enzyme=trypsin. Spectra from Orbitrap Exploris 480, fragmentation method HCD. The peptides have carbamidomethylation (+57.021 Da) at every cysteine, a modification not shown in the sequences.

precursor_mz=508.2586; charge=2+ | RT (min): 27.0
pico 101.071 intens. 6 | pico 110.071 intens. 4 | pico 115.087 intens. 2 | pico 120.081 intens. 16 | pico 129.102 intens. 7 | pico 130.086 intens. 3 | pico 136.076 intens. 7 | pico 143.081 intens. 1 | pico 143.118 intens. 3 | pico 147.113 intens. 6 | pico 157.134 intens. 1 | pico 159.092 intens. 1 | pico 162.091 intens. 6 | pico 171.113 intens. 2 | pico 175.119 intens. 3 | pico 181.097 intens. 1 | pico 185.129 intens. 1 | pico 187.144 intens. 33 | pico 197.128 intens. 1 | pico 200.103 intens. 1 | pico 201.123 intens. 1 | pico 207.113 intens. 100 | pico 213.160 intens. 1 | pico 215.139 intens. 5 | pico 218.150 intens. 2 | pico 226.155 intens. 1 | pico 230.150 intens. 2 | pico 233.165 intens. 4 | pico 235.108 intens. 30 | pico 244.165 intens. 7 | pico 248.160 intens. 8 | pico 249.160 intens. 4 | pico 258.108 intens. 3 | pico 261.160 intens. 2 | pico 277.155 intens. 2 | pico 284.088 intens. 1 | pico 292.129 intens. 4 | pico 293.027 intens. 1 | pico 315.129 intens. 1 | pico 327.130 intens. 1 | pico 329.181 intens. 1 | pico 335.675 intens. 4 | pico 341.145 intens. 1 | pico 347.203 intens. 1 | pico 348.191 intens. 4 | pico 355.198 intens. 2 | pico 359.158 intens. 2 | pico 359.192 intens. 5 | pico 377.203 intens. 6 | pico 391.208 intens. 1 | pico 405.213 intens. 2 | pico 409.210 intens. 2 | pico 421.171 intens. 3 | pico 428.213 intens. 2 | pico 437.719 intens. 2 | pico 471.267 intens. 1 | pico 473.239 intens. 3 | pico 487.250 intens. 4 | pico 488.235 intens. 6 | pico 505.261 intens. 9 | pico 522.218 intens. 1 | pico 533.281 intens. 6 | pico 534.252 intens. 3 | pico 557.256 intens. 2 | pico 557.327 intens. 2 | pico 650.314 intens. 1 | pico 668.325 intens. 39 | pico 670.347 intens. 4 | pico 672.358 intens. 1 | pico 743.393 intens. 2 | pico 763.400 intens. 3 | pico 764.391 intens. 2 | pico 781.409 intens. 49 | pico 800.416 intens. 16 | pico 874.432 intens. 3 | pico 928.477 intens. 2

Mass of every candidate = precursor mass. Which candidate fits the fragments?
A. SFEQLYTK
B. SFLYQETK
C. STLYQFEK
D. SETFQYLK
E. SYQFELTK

Answer: B
Count of matched b and y ions: 6 for A, 10 for B, 2 for C, 2 for D and 3 for E.

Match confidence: confident, 99%
Interpreted peaks:
147.113  y1
248.160  y2
377.203  y3
505.261  y4
668.325  y5
781.409  y6
391.208  y6²⁺
928.477  y7
235.108  b2
348.191  b3
129.102  y1-H2O
130.086  y1-NH3
230.150  y2-H2O
359.192  y3-H2O
487.250  y4-H2O
488.235  y4-NH3
650.314  y5-H2O
763.400  y6-H2O
207.113  a2
233.165  internal-FL-CO
249.160  internal-LY-CO
258.108  internal-QE
261.160  internal-FL
277.155  internal-LY
292.129  internal-YQ
341.145  internal-QET-H2O
359.158  internal-QET
405.213  internal-LYQ
421.171  internal-YQE
522.218  internal-YQET
534.252  internal-LYQE
101.071  Imm-Q
120.081  Imm-F
136.076  Imm-Y